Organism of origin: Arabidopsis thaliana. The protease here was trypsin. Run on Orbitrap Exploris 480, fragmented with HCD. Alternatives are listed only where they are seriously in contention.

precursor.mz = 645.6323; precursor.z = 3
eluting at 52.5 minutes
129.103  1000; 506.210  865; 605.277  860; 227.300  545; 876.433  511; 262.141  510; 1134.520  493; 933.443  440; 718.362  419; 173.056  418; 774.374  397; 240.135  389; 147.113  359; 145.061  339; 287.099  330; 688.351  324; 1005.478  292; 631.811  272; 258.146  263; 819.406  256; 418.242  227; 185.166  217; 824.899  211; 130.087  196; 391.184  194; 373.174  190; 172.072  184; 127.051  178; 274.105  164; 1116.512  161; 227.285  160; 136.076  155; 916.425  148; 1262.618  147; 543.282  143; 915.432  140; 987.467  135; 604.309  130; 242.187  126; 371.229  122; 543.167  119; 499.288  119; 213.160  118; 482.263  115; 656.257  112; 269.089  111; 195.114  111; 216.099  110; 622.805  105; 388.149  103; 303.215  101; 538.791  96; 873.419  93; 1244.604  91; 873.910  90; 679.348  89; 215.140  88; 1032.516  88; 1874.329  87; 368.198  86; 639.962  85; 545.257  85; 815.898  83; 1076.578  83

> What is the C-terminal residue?
K (lysine).

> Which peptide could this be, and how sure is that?
DGNTGDIKEEGTLVDEDK
Probability correct: 0.99
Other contenders: none found

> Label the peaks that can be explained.
147.113 -> y1; 262.141 -> y2; 391.184 -> y3; 506.210 -> y4; 605.277 -> y5; 718.362 -> y6; 819.406 -> y7; 876.433 -> y8; 1005.478 -> y9; 1134.520 -> y10; 1262.618 -> y11; 631.811 -> y11^2+; 688.351 -> y12^2+; 774.374 -> y14^2+; 824.899 -> y15^2+; 173.056 -> b2; 287.099 -> b3; 388.149 -> b4; 129.103 -> y1-H2O; 130.087 -> y1-NH3; 373.174 -> y3-H2O; 987.467 -> y9-H2O; 1116.512 -> y10-H2O; 1244.604 -> y11-H2O; 622.805 -> y11-H2O^2+; 679.348 -> y12-H2O^2+; 815.898 -> y15-H2O^2+; 873.419 -> y16-NH3^2+; 269.089 -> b3-H2O; 543.167 -> b6-NH3; 656.257 -> b7-NH3; 145.061 -> a2; 639.962 -> precursor-NH3^3+; 172.072 -> int GN; 185.166 -> int LV-CO; 213.160 -> int LV; 215.140 -> int TL; 216.099 -> int NT; 240.135 -> int KE-H2O; 242.187 -> int IK; 258.146 -> int KE; 274.105 -> int TGD; 371.229 -> int IKE

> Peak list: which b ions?
b2, b3 and b4.